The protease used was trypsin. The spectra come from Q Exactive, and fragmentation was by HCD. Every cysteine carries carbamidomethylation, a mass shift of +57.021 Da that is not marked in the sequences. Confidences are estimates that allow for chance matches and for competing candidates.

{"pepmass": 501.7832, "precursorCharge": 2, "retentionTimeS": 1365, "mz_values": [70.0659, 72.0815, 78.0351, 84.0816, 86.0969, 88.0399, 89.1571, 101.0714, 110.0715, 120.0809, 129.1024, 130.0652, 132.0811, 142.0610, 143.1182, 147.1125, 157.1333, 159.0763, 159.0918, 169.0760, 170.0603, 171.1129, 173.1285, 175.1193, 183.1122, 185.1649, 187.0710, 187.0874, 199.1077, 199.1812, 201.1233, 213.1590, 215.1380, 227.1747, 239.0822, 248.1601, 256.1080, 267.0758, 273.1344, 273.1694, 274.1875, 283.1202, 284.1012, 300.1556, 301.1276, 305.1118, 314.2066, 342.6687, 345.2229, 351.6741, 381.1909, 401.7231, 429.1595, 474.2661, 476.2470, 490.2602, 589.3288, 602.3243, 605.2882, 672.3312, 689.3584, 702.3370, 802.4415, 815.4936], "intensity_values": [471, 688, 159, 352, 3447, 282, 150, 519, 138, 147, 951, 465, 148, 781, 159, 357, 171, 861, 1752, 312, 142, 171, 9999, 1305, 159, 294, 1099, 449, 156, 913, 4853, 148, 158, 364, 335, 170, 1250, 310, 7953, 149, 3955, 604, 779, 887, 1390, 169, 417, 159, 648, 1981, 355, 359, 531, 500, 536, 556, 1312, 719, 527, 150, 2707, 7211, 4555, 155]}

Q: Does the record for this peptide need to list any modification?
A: No reportable modification.

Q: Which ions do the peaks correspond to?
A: 72.0815: immonium V, 86.0969: immonium L/I, 101.0714: immonium Q, 143.1182: int(GI-CO), 159.0763: int(EG-CO), 171.1129: int(GI), 173.1285: a2, 175.1193: y1, 183.1122: b2-H2O, 185.1649: int(VL-CO), 187.0710: int(EG), 201.1233: b2, 213.1590: int(VL), 300.1556: int(EGI), 314.2066: b3, 345.2229: y3, 401.7231: y7(2+), 474.2661: y4, 602.3243: y5, 672.3312: y6-NH3, 689.3584: y6, 802.4415: y7

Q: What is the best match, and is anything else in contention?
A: TVLSQEGIR (99%)